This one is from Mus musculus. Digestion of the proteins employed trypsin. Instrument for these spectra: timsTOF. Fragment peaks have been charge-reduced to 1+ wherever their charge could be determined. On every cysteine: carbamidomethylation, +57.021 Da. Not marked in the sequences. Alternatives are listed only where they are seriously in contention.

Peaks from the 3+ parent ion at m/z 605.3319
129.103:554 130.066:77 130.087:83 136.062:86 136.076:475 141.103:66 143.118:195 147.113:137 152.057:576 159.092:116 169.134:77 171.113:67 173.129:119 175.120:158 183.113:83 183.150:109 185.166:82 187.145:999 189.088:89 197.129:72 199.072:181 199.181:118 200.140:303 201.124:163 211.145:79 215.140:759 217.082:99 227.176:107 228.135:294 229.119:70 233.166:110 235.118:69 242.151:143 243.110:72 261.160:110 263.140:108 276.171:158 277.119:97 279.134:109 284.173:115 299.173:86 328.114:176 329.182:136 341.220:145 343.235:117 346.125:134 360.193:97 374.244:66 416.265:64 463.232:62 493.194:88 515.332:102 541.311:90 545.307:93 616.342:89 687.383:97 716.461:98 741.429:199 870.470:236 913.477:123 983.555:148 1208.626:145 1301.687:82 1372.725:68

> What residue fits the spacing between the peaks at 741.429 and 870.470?
Delta = 129.041; match: glutamate (E) (residue mass 129.043).

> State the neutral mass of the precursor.
The value is 1812.974 Da, the product of (m/z − 1.00728) and 3.

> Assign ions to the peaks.
y1 147.113 | y2 284.173 | y5 541.311 | y7 741.429 | y8 870.470 | y9 983.555 | y12 1301.687 | y13 1372.725 | b2 215.140 | b3 329.182 | y1-H2O 129.103 | y1-NH3 130.087 | b2-H2O 197.129 | a2 187.145 | LAG internal 242.151 | AGN internal 243.110 | NLA internal 299.173 | LNL internal 341.220

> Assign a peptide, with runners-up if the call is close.
* TLNLAGNFLESLSGLHK (prob. 0.99)